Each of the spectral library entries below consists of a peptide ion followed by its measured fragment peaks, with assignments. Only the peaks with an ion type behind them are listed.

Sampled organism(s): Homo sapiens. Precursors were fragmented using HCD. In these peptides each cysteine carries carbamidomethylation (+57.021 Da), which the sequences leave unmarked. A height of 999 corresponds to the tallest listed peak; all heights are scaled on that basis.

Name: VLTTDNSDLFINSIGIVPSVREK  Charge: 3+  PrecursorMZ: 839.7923
picco 120.08: 201 [imm. F] / picco 129.10: 50 [y1-H2O] / picco 130.09: 112 [y1-NH3] / picco 147.11: 143 [y1] / picco 175.11: 53 [TT-CO internal] / picco 185.09: 119 [PS internal] / picco 185.17: 876 [a2] / picco 203.10: 49 [TT internal] / picco 213.16: 602 [b2] / picco 215.14: 54 [LT internal] /
picco 314.21: 149 [b3] / picco 358.21: 136 [y6 2+] / picco 492.80: 51 [y9 2+] / picco 715.41: 999 [y6] / picco 779.95: 56 [y14 2+] / picco 814.48: 315 [y7] / picco 834.12: 138 [parent-NH3 3+] / picco 836.48: 96 [y15 2+] / picco 836.99: 125 [y15 2+ isotope] / picco 984.59: 459 [y9] /
picco 994.54: 197 [y18 2+] / picco 1052.07: 165 [y19 2+] / picco 1052.56: 275 [y19 2+ isotope] / picco 1088.52: 54 [b10-H2O] / picco 1094.07: 56 [y20-NH3 2+] / picco 1097.66: 115 [y10] / picco 1102.59: 224 [y20 2+] / picco 1144.09: 83 [y21-H2O 2+] / picco 1153.11: 374 [y21 2+] / picco 1184.69: 90 [y11] /
picco 1298.73: 140 [y12]
Confidence: very strong, 99%

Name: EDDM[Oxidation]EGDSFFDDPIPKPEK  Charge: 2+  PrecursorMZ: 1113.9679
picco 120.08: 89 [imm. F] / picco 129.10: 96 [y1-H2O] / picco 147.11: 78 [y1] / picco 213.09: 133 [DP internal] / picco 226.16: 279 [PK internal] / picco 227.10: 71 [PE internal] / picco 373.21: 788 [y3] / picco 501.31: 62 [y4] / picco 598.36: 999 [y5] / picco 808.50: 810 [y7] /
picco 923.53: 216 [y8] / picco 1038.56: 135 [y9] / picco 1185.62: 220 [y10] / picco 1332.70: 87 [y11] / picco 1333.70: 93 [y11 isotope] / picco 1419.73: 171 [y12] / picco 1591.78: 129 [y14]
Confidence: strong, 90%

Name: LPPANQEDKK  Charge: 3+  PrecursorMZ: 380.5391
picco 129.10: 640 [y1-H2O] / picco 129.59: 145 [y2-NH3 2+] / picco 130.09: 230 [y1-NH3] / picco 147.11: 398 [y1] / picco 183.15: 419 [a2] / picco 211.14: 227 [b2] / picco 257.20: 137 [y2-H2O] / picco 275.21: 781 [y2] / picco 315.66: 122 [y5-NH3 2+] / picco 342.84: 442 [y9 3+] /
picco 372.68: 162 [y6-NH3 2+] / picco 390.23: 183 [y3] / picco 456.23: 110 [y8-H2O 2+] / picco 456.72: 149 [y8-NH3 2+] / picco 465.24: 999 [y8 2+] / picco 501.27: 116 [y4-H2O] / picco 513.76: 425 [y9 2+] / picco 519.28: 377 [y4] / picco 630.31: 193 [y5-NH3] / picco 647.33: 146 [y5] /
picco 655.27: 293 [PANQED internal] / picco 761.38: 364 [y6] / picco 832.41: 362 [y7] / picco 929.47: 138 [y8]
Confidence: very strong, 99%